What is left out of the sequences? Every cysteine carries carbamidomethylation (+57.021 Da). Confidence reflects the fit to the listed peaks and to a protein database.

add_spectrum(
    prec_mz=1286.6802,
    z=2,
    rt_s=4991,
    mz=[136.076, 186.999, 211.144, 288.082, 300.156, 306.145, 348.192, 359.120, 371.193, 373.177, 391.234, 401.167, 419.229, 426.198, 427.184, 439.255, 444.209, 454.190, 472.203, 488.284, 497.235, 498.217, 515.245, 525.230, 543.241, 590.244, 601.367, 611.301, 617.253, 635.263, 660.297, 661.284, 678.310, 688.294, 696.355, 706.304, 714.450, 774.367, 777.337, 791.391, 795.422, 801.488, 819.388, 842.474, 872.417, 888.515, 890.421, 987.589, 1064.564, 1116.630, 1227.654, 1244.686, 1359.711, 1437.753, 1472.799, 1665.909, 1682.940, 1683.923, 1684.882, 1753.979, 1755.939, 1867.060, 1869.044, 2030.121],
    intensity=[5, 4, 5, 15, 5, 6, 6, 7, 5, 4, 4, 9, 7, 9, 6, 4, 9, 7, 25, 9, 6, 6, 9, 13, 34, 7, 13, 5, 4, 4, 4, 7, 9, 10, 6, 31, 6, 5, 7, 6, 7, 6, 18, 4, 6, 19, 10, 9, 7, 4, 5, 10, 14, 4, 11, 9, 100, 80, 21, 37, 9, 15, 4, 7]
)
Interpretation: DGDLAAYLAPIIDQEVSSILNQVK [very strong]
PTMs: none | Precursor mass error: +1.0 ppm | Intensity explained: 70% | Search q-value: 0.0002
Peaks accounted for: 1682.940 -> y15; 1753.979 -> y16; 543.241 -> b6; 706.304 -> b7; 472.203 -> b5; 888.515 -> y8; 819.388 -> b8; 1867.060 -> y17; 288.082 -> b3; 1359.711 -> y12; 525.230 -> b6-H2O; 601.367 -> y5; 1472.799 -> y13; 1244.686 -> y11; 688.294 -> b7-H2O; 890.421 -> b9; 444.209 -> a5; 1665.909 -> y15-NH3; 678.310 -> a7; 488.284 -> y4; 401.167 -> b4; 987.589 -> y9; 515.245 -> a6; 419.229 -> int. LAAY; 454.190 -> b5-H2O; 2030.121 -> y18; 696.355 -> int. PIIDQE; 348.192 -> int. AYL; 791.391 -> a8; 801.488 -> y7; 306.145 -> int. AAY; 872.417 -> b9-H2O; 714.450 -> y6; 211.144 -> int. PI; 371.193 -> int. DLAA; 300.156 -> int. DLA; 136.076 -> immonium Y; 1227.654 -> y11-NH3; 1116.630 -> y10; 439.255 -> int. PIID

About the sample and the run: Proteolytic enzyme: trypsin. Instrument: Orbitrap Exploris 480, HCD.